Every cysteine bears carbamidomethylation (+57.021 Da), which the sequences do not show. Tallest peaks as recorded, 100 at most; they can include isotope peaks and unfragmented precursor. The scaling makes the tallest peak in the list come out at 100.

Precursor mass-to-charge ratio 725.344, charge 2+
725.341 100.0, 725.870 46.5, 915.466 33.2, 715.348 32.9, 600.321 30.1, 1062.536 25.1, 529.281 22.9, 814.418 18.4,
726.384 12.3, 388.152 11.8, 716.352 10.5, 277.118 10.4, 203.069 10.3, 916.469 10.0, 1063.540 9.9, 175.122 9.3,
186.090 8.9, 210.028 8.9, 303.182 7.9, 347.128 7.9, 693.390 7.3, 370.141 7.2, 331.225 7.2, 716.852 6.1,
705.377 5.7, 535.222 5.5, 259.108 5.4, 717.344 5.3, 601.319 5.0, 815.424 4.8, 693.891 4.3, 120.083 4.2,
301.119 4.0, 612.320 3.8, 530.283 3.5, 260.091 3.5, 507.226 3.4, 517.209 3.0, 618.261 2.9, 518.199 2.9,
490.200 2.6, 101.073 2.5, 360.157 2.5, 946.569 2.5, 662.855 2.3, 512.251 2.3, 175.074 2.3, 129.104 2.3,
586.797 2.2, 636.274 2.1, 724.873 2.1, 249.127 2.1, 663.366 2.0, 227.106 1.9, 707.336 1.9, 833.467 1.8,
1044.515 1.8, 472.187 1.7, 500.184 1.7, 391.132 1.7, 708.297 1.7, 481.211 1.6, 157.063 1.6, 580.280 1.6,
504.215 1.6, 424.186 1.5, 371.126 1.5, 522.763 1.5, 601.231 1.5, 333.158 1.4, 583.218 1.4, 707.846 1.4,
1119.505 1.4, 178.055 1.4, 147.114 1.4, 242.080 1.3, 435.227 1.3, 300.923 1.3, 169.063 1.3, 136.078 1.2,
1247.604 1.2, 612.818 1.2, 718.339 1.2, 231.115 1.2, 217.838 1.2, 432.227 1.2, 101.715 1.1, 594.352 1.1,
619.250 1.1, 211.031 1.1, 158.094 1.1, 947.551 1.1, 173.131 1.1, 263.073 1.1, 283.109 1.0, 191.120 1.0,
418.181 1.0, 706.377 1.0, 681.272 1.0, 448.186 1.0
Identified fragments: 175.12 [y1+ +R], 303.18 [y2+ +Q], 432.23 [y3+ +E], 529.28 [y4+ +P], 600.32 [y5+ +A], 715.35 [y6+ +D], 814.42 [y7+ +V], 915.47 [y8+ +T], 1062.54 [y9+ +F], 203.07 [b2+ +SD], 260.09 [b3+ +G], 388.15 [b4+ +Q], 535.22 [b5+ +F], 636.27 [b6+ +T], 158.09 [y1-NH3+], 512.25 [y4-NH3+], 522.76 [y9-H2O++], 586.80 [y10-H2O++], 242.08 [b3-H2O+], 370.14 [b4-H2O+], 371.13 [b4-NH3+], 517.21 [b5-H2O+], 518.20 [b5-NH3+], 618.26 [b6-H2O+], 619.25 [b6-NH3+], 175.07 [a2+], 360.16 [a4+], 507.23 [a5+], 725.34 [precursor++], 186.09 [internal GQ], 227.11 [internal PE], 231.12 [internal FT-H2O], 249.13 [internal FT], 301.12 [internal DGQ], 333.16 [internal GQF], 448.19 [internal DGQF], 101.07 [Q immonium], 120.08 [F immonium], 530.28 [y4+ isotope], 601.32 [y5+ isotope], 716.35 [y6+ isotope], 815.42 [y7+ isotope], 916.47 [y8+ isotope], 1063.54 [y9+ isotope]
Peptide: SDGQFTVDAPEQR
How sure: near certain
Other contenders: none
Calculated monoisotopic mass: 1448.6532 Da; Share of listed intensity explained: 68%; Bonds covered: 11 of 12; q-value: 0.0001; From protein: Transketolase (tkt, A0A1D2K664); Residues: 390-402; Organism: Brochothrix thermosphacta; Measured neutral mass: 1448.673 Da; Residues whose order the peaks leave open: S1-D2

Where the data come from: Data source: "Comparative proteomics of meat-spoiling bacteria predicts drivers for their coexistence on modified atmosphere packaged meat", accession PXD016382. Experimental condition: material: bacterial cells; medium: meat simulation medium; time: exponential growth phase. The proteins had been digested by trypsin. These are HCD spectra acquired on Q Exactive HF-X.